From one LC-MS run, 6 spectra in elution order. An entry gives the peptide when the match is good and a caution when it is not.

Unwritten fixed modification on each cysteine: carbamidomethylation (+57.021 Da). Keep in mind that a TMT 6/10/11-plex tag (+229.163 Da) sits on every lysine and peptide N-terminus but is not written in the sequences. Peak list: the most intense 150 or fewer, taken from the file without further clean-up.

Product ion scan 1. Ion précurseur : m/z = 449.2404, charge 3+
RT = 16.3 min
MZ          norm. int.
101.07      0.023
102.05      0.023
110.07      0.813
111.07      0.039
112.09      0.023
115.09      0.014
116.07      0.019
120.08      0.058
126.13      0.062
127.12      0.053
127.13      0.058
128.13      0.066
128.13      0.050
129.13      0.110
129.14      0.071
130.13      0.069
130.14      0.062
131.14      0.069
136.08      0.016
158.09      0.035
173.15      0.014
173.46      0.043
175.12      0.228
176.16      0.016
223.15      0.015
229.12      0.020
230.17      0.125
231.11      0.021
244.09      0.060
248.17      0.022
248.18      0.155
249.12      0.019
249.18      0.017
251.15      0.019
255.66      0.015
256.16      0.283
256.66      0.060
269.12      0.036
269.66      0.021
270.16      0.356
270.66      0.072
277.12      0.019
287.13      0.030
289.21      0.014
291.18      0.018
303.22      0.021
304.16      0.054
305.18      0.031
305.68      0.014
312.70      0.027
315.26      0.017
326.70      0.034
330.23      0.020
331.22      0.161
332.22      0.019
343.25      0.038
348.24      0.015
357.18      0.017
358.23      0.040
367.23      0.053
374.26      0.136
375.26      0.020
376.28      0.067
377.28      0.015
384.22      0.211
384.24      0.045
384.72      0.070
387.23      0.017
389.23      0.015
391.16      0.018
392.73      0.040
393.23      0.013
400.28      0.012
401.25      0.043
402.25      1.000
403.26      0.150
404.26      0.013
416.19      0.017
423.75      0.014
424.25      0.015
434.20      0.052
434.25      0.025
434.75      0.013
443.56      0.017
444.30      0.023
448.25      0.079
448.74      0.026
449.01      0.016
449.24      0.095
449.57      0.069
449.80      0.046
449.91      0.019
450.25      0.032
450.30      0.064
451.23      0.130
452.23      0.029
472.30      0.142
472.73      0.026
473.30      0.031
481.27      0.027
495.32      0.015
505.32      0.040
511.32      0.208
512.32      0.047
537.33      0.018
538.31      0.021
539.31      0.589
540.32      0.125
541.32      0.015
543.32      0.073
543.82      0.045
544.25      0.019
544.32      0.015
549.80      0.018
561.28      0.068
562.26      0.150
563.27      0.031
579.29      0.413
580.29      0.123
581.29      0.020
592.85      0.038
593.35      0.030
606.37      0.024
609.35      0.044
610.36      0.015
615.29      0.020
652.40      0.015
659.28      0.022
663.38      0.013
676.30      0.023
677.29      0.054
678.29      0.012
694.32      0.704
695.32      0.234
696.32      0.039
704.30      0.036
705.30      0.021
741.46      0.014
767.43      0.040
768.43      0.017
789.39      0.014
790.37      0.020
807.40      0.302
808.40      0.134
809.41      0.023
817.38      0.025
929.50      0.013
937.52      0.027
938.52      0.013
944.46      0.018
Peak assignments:
* 101.07 = imm. Q
* 102.05 = imm. E
* 110.07 = imm. H
* 111.07 = imm. H isotope
* 112.09 = imm. R-NH3
* 120.08 = imm. F
* 126.13 = reporter ion
* 127.12 = reporter ion
* 127.13 = reporter ion
* 128.13 = reporter ion
* 128.13 = reporter ion
* 129.13 = reporter ion
* 129.14 = reporter ion
* 130.13 = reporter ion
* 130.14 = reporter ion
* 131.14 = reporter ion
* 158.09 = y1-NH3
* 175.12 = y1
* 223.15 = internal HL-CO
* 229.12 = internal LD
* 230.17 = cleaved tag
* 244.09 = internal DQ
* 249.12 = internal FE-CO
* 251.15 = internal HL
* 270.16 = b3++
* 270.66 = b3++ isotope
* 277.12 = internal FE
* 287.13 = y2-NH3
* 303.22 = a1
* 304.16 = y2
* 326.70 = b4++
* 331.22 = b1
* 332.22 = b1 isotope
* 357.18 = internal LDQ
* 374.26 = a2
* 375.26 = a2 isotope
* 384.22 = b5++
* 384.24 = b2-H2O
* 384.72 = b5++ isotope
* 391.16 = internal DQF
* 402.25 = b2
* 403.26 = b2 isotope
* 404.26 = b2 2nd isotope
* 434.20 = y3-NH3
* 443.56 = prec-NH3+++
* 449.24 = prec+++
* 449.57 = prec+++ isotope
* 449.91 = prec+++ 2nd isotope
* 451.23 = y3
* 452.23 = y3 isotope
* 472.73 = y7++
* 511.32 = a3
* 512.32 = a3 isotope
* 539.31 = b3
* 540.32 = b3 isotope
* 541.32 = b3 2nd isotope
* 561.28 = y4-H2O
* 562.26 = y4-NH3
* 563.27 = y4-NH3 isotope
* 579.29 = y4
* 580.29 = y4 isotope
* 581.29 = y4 2nd isotope
* 652.40 = b4
* 676.30 = y5-H2O
* 677.29 = y5-NH3
* 678.29 = y5-NH3 isotope
* 694.32 = y5
* 695.32 = y5 isotope
* 696.32 = y5 2nd isotope
* 767.43 = b5
* 768.43 = b5 isotope
* 789.39 = y6-H2O
* 790.37 = y6-NH3
* 807.40 = y6
* 808.40 = y6 isotope
* 809.41 = y6 2nd isotope
* 944.46 = y7
Proposed sequence: TAHLDQFER, high
Calculated mass: 1344.6989 Da | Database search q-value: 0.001 | Precursor neutral mass: 1344.699 Da

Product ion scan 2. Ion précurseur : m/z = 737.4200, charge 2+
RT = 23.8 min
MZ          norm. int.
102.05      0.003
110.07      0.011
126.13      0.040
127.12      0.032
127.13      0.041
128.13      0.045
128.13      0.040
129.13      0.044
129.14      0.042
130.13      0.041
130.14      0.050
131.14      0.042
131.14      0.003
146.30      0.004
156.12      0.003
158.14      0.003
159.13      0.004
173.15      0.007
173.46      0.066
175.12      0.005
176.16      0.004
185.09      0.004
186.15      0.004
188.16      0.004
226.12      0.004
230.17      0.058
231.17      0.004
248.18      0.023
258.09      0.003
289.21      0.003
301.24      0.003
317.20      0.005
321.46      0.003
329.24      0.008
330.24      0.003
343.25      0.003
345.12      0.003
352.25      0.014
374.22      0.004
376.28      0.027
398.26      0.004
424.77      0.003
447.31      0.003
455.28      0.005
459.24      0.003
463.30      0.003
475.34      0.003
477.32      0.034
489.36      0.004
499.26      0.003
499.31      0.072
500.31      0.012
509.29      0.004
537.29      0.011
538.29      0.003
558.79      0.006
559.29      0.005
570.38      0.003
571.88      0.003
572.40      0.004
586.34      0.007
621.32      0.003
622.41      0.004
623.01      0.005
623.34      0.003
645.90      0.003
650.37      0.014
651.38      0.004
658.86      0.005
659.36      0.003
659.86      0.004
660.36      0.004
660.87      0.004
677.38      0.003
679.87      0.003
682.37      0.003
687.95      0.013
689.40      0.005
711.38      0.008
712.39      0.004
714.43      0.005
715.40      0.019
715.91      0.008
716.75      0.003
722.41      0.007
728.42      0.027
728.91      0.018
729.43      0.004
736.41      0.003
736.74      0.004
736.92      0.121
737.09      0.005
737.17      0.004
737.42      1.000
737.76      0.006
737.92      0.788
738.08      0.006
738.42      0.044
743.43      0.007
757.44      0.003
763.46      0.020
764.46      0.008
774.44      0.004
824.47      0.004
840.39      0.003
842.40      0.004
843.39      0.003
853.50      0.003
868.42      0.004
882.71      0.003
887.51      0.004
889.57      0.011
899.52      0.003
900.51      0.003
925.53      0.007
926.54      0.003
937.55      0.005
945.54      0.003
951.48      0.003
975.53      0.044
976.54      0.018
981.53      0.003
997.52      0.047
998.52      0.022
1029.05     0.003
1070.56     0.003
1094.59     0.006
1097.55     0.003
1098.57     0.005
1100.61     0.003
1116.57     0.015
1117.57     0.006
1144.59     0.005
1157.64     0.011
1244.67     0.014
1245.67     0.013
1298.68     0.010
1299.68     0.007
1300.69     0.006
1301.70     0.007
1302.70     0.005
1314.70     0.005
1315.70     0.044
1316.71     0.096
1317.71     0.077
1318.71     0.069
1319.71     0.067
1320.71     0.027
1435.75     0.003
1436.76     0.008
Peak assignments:
* 126.13 = reporter ion
* 127.12 = reporter ion
* 127.13 = reporter ion
* 128.13 = reporter ion
* 128.13 = reporter ion
* 129.13 = reporter ion
* 129.14 = reporter ion
* 130.13 = reporter ion
* 130.14 = reporter ion
* 131.14 = reporter ion
* 131.14 = reporter ion
* 230.17 = cleaved tag
* 231.17 = cleaved tag isotope
* 289.21 = a1
* 317.20 = b1
* 374.22 = b2
* 376.28 = y1
* 477.32 = y2
* 509.29 = a3
* 537.29 = b3
* 538.29 = b3 isotope
* 650.37 = b4
* 651.38 = b4 isotope
* 711.38 = y4
* 712.39 = y4 isotope
* 728.42 = prec-H2O++
* 728.91 = prec-H2O++ isotope
* 737.42 = prec++
* 737.92 = prec++ isotope
* 738.42 = prec++ 2nd isotope
* 763.46 = b5
* 764.46 = b5 isotope
* 824.47 = y5
* 937.55 = y6
* 997.52 = b7
* 998.52 = b7 isotope
* 1098.57 = b8
* 1100.61 = y7
* 1157.64 = y8
Proposed sequence: SGYLLPDTK with a sodium ion in place of a proton (+21.982 Da) (unlocalised), fairly high
Precursor neutral mass: 1472.825 Da

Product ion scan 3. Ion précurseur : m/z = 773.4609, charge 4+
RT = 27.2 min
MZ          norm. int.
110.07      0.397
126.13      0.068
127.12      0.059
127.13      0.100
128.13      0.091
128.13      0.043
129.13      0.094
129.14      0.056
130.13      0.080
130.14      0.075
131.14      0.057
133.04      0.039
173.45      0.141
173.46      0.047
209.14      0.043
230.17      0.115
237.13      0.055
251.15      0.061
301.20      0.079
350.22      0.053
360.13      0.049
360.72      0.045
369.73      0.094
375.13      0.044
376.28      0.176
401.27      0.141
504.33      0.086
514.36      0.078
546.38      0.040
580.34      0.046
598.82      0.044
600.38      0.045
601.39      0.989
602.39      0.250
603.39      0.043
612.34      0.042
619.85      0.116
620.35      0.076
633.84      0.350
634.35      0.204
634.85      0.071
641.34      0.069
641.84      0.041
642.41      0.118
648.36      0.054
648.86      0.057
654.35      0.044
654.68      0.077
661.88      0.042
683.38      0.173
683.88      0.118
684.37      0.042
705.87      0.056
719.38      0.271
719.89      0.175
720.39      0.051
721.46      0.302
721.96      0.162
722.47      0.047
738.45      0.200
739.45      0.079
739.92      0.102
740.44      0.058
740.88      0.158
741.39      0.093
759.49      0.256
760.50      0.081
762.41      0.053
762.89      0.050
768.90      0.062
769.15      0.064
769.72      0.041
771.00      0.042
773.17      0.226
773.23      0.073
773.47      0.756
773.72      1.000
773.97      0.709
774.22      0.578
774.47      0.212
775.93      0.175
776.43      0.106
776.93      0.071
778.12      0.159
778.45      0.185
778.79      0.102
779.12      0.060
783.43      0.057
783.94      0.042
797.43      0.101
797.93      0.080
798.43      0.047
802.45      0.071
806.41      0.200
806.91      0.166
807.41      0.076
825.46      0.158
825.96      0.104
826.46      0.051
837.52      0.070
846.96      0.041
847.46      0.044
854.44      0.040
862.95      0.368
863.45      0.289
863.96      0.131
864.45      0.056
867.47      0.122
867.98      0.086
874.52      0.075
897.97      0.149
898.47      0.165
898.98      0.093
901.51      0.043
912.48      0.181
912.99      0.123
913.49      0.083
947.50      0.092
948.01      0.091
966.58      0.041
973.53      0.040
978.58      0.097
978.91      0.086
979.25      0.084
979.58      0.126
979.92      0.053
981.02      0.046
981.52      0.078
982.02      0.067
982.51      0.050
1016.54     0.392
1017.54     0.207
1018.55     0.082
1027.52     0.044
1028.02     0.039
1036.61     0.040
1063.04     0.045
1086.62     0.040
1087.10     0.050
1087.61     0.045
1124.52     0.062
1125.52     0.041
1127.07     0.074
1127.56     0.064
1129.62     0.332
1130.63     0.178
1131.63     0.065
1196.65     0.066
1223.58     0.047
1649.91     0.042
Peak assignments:
* 126.13 = reporter ion
* 127.12 = reporter ion
* 127.13 = reporter ion
* 128.13 = reporter ion
* 128.13 = reporter ion
* 129.13 = reporter ion
* 129.14 = reporter ion
* 130.13 = reporter ion
* 130.14 = reporter ion
* 131.14 = reporter ion
* 230.17 = cleaved tag
* 376.28 = y1
* 546.38 = y3
* 580.34 = b6++
* 661.88 = b7++
* 719.38 = b8++
* 719.89 = b8++ isotope
* 720.39 = b8++ 2nd isotope
* 721.46 = y10++
* 721.96 = y10++ isotope
* 722.47 = y10++ 2nd isotope
* 759.49 = y6
* 760.50 = y6 isotope
* 771.00 = y11++
* 775.93 = b9++
* 776.43 = b9++ isotope
* 776.93 = b9++ 2nd isotope
* 778.12 = b14+++
* 778.45 = b14+++ isotope
* 778.79 = b14+++ 2nd isotope
* 779.12 = b14+++ 3rd isotope
* 825.46 = b10++
* 825.96 = b10++ isotope
* 826.46 = b10++ 2nd isotope
* 874.52 = y7
* 966.58 = y14++
* 1649.91 = b10
Proposed sequence: EKENLSYDLVPLKN[+0.9840]GGVGIK, high
Calculated mass: 3089.8148 Da | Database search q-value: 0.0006 | Precursor neutral mass: 3089.814 Da

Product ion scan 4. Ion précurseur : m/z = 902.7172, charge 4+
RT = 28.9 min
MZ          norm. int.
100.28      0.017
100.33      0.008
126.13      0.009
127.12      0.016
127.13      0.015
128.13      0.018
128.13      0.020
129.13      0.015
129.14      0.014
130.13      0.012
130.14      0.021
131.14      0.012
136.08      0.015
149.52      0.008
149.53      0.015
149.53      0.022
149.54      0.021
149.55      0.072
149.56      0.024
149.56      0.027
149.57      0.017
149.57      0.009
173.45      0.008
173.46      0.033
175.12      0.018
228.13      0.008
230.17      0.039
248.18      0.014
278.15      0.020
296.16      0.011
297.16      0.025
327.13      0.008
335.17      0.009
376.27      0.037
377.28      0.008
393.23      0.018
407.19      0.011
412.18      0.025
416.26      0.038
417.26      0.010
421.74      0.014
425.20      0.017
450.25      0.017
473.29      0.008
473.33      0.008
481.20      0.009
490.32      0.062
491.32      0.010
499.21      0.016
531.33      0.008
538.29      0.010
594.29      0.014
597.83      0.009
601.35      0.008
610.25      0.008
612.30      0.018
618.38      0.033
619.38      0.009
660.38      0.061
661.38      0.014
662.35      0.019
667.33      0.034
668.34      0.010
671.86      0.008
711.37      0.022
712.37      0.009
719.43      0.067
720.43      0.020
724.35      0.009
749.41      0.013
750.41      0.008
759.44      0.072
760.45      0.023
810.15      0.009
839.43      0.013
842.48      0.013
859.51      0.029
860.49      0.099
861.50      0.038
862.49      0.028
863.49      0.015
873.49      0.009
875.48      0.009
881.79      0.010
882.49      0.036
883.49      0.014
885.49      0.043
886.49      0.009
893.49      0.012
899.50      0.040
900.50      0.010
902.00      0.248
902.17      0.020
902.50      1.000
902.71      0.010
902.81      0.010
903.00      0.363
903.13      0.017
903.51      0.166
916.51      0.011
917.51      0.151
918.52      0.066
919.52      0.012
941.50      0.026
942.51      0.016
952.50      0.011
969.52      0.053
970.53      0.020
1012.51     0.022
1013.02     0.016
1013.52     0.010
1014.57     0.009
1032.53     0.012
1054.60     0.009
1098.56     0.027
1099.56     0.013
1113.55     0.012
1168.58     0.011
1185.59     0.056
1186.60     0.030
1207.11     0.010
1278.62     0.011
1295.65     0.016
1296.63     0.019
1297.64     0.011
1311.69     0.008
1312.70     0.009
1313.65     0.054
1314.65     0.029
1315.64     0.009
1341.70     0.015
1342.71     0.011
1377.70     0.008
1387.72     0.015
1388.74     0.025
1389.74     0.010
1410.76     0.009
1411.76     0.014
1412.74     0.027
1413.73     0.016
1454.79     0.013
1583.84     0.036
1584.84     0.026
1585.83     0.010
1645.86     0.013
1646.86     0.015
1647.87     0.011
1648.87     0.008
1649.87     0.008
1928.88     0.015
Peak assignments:
* 126.13 = reporter ion
* 127.12 = reporter ion
* 127.13 = reporter ion
* 128.13 = reporter ion
* 128.13 = reporter ion
* 129.13 = reporter ion
* 129.14 = reporter ion
* 130.13 = reporter ion
* 130.14 = reporter ion
* 131.14 = reporter ion
* 136.08 = imm. Y
* 228.13 = internal VQ
* 230.17 = cleaved tag
* 278.15 = internal PPT-H2O
* 296.16 = internal PPT
* 297.16 = internal PAQ
* 376.27 = y1
* 377.28 = y1 isotope
* 412.18 = internal PAQD
* 425.20 = internal PPTE
* 473.29 = y2-NH3
* 490.32 = y2
* 491.32 = y2 isotope
* 499.21 = internal PAQDS
* 531.33 = b3
* 538.29 = internal PPTEL
* 601.35 = y3-NH3
* 612.30 = internal PAQDSL
* 618.38 = y3
* 619.38 = y3 isotope
* 660.38 = b4
* 661.38 = b4 isotope
* 667.33 = internal PPTELE
* 668.34 = internal PPTELE isotope
* 719.43 = y4
* 720.43 = y4 isotope
* 759.44 = b5
* 760.45 = b5 isotope
* 842.48 = b6-H2O
* 860.49 = b6
* 861.50 = b6 isotope
* 882.49 = y5
* 883.49 = y5 isotope
* 899.50 = b7-H2O
* 900.50 = b7-H2O isotope
* 917.51 = b7
* 918.52 = b7 isotope
* 919.52 = b7 2nd isotope
* 952.50 = y6-NH3
* 969.52 = y6
* 970.53 = y6 isotope
* 1012.51 = y16++
* 1013.02 = y16++ isotope
* 1013.52 = y16++ 2nd isotope
* 1014.57 = b8
* 1098.56 = y7
* 1099.56 = y7 isotope
* 1185.59 = y8
* 1186.60 = y8 isotope
* 1295.65 = y9-H2O
* 1296.63 = y9-NH3
* 1297.64 = y9-NH3 isotope
* 1313.65 = y9
* 1314.65 = y9 isotope
* 1341.70 = b11
* 1342.71 = b11 isotope
* 1454.79 = b12
* 1583.84 = b13
* 1584.84 = b13 isotope
Proposed sequence: SLTEVTGPPTELEPAQDSLVQSESYTQNK selected as M+1, high
Calculated mass: 3605.8354 Da | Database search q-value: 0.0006 | Precursor neutral mass: 3606.840 Da (M+1 peak)

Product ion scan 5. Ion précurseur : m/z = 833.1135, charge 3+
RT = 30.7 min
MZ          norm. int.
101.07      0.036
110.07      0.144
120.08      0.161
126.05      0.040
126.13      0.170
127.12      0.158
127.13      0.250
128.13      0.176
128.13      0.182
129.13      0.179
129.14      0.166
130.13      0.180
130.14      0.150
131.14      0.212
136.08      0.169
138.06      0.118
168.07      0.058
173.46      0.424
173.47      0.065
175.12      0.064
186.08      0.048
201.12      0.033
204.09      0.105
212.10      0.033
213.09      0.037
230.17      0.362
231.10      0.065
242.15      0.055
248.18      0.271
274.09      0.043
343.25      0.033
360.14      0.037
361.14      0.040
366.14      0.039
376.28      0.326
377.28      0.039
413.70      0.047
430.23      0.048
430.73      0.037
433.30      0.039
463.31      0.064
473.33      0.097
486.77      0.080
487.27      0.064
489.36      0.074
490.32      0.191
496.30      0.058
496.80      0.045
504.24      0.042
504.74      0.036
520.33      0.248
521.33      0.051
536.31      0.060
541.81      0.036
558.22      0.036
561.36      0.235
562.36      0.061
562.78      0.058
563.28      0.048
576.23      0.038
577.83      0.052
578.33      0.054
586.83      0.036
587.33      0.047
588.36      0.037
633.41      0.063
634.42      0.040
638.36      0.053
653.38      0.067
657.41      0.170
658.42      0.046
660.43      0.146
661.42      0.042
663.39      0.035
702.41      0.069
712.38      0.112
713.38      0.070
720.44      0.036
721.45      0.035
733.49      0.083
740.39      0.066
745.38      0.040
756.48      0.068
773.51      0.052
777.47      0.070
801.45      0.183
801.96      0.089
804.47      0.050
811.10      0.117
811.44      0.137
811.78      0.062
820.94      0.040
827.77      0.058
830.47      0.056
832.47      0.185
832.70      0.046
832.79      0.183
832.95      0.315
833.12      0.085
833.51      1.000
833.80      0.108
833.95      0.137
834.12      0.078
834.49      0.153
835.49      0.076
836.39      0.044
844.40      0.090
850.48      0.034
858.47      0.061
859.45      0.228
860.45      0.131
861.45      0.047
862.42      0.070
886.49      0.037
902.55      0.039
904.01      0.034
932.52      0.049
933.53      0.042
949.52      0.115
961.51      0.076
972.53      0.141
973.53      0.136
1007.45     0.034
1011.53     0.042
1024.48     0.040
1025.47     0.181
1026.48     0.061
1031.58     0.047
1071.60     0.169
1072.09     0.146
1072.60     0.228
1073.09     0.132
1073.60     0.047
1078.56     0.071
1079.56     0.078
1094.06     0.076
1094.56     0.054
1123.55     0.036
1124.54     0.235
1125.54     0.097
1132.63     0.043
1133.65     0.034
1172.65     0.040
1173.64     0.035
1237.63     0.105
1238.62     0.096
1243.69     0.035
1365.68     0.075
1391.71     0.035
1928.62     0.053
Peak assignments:
* 101.07 = imm. Q
* 126.13 = reporter ion
* 127.12 = reporter ion
* 127.13 = reporter ion
* 128.13 = reporter ion
* 128.13 = reporter ion
* 129.13 = reporter ion
* 129.14 = reporter ion
* 130.13 = reporter ion
* 130.14 = reporter ion
* 131.14 = reporter ion
* 136.08 = imm. Y
* 230.17 = cleaved tag
* 360.14 = internal TEE
* 376.28 = y1
* 377.28 = y1 isotope
* 490.32 = y2
* 561.36 = y3
* 562.36 = y3 isotope
* 660.43 = y4
* 661.42 = y4 isotope
* 756.48 = y5-NH3
* 773.51 = y5
* 844.40 = b7-H2O
* 862.42 = b7
* 902.55 = y6
* 1007.45 = b8-H2O
* 1025.47 = b8
* 1026.48 = b8 isotope
* 1031.58 = y7
* 1124.54 = b9
* 1125.54 = b9 isotope
* 1132.63 = y8
* 1237.63 = b10
* 1243.69 = y9-NH3
* 1365.68 = b11
Proposed sequence: Q[+0.9840]GGSQSSYVLQTEELVANK, medium; or QGGSQ[+0.9840]SSYVLQTEELVANK, very low
The doubt is over which residue is modified.
Precursor neutral mass: 2496.319 Da

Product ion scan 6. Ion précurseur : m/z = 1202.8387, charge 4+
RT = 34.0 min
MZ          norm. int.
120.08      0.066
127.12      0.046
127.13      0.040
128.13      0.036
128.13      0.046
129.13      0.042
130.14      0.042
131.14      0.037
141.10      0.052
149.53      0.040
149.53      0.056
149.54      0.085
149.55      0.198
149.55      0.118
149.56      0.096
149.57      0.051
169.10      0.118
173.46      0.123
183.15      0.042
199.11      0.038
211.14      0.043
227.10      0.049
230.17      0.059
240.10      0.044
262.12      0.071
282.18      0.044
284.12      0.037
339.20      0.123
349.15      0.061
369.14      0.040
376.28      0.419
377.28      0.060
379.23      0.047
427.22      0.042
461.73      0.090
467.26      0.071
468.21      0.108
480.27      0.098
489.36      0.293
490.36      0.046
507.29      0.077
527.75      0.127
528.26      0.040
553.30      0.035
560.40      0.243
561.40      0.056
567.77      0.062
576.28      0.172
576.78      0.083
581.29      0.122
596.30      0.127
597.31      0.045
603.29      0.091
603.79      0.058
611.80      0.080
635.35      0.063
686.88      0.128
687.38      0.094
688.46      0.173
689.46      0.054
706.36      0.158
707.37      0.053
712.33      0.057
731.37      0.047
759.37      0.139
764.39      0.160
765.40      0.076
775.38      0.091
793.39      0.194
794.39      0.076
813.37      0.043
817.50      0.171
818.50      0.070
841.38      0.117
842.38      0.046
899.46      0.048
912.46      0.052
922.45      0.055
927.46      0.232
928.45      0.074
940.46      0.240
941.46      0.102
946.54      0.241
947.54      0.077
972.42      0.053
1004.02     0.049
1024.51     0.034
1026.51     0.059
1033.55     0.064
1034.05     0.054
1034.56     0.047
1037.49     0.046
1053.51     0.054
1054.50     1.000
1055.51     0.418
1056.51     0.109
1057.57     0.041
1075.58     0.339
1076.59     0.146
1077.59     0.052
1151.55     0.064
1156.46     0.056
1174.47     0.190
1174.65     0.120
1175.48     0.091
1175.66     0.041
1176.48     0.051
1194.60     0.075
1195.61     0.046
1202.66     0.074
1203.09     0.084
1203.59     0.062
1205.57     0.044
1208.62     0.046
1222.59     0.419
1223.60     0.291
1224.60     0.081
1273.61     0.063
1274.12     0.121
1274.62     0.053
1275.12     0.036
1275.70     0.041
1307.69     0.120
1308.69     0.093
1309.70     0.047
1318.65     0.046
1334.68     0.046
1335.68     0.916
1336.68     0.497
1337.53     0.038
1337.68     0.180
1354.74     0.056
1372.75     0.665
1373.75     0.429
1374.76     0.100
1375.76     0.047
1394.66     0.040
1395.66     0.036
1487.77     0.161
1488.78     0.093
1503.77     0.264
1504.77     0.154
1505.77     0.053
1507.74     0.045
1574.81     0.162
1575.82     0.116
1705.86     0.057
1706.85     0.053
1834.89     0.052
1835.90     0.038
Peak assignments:
* 120.08 = imm. F
* 127.12 = reporter ion
* 127.13 = reporter ion
* 128.13 = reporter ion
* 128.13 = reporter ion
* 129.13 = reporter ion
* 130.14 = reporter ion
* 131.14 = reporter ion
* 141.10 = internal PA-CO
* 169.10 = internal PA
* 183.15 = internal LP-CO
* 199.11 = internal PT
* 211.14 = internal LP
* 227.10 = internal PE
* 230.17 = cleaved tag
* 262.12 = internal FN
* 282.18 = internal PAL
* 284.12 = internal GPE
* 339.20 = internal PIQ
* 349.15 = internal SFN
* 376.28 = y1
* 377.28 = y1 isotope
* 379.23 = internal PALP
* 427.22 = internal PTVE
* 467.26 = internal PIQQ
* 468.21 = internal PSGPE
* 480.27 = b2
* 489.36 = y2
* 490.36 = y2 isotope
* 507.29 = internal PAPIQ
* 560.40 = y3
* 561.40 = y3 isotope
* 581.29 = internal PSGPEI
* 596.30 = internal PIQQE
* 597.31 = internal PIQQE isotope
* 635.35 = internal PAPIQQ
* 686.88 = y10++
* 687.38 = y10++ isotope
* 688.46 = y4
* 689.46 = y4 isotope
* 706.36 = b4
* 707.37 = b4 isotope
* 759.37 = internal PIQQEY
* 765.40 = a5
* 775.38 = b5-H2O
* 793.39 = b5
* 794.39 = b5 isotope
* 817.50 = y5
* 818.50 = y5 isotope
* 912.46 = a6
* 922.45 = b6-H2O
* 940.46 = b6
* 941.46 = b6 isotope
* 946.54 = y6
* 947.54 = y6 isotope
* 1026.51 = a7
* 1037.49 = b7-NH3
* 1054.50 = b7
* 1055.51 = b7 isotope
* 1056.51 = b7 2nd isotope
* 1057.57 = y7-H2O
* 1075.58 = y7
* 1076.59 = y7 isotope
* 1077.59 = y7 2nd isotope
* 1151.55 = b8
* 1174.65 = y8
* 1175.66 = y8 isotope
* 1194.60 = a9
* 1195.61 = a9 isotope
* 1205.57 = b9-NH3
* 1222.59 = b9
* 1223.60 = b9 isotope
* 1224.60 = b9 2nd isotope
* 1273.61 = y21++
* 1274.12 = y21++ isotope
* 1274.62 = y21++ 2nd isotope
* 1275.12 = y21++ 3rd isotope
* 1275.70 = y9
* 1307.69 = a10
* 1308.69 = a10 isotope
* 1309.70 = a10 2nd isotope
* 1318.65 = b10-NH3
* 1335.68 = b10
* 1336.68 = b10 isotope
* 1337.68 = b10 2nd isotope
* 1354.74 = y10-H2O
* 1372.75 = y10
* 1373.75 = y10 isotope
* 1374.76 = y10 2nd isotope
* 1375.76 = y10 3rd isotope
* 1487.77 = y11
* 1488.78 = y11 isotope
* 1503.77 = b12
* 1504.77 = b12 isotope
* 1505.77 = b12 2nd isotope
* 1574.81 = y12
* 1575.82 = y12 isotope
* 1705.86 = y13
* 1706.85 = y13 isotope
* 1834.89 = y14
* 1835.90 = y14 isotope
Proposed sequence: YSPESFNPALPAPIQQEYPSGPEIMEMSDPTVEEEQALK selected as M+1, low; or YSPESFNPALPAPIQQ[+0.9840]EYPSGPEIMEMSDPTVEEEQALK, very low; or YSPESFNPALPAPIQ[+0.9840]QEYPSGPEIMEMSDPTVEEEQALK, very low
Deamidation and a 13C precursor both add about 1 Da.
Precursor neutral mass: 4807.326 Da (M+1 peak)

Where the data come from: The biological source of the sample is Homo sapiens. Sample conditions: material: sperm from semen; clinical group: normal. Enzyme used for proteolysis: trypsin. These are HCD spectra acquired on Orbitrap Fusion.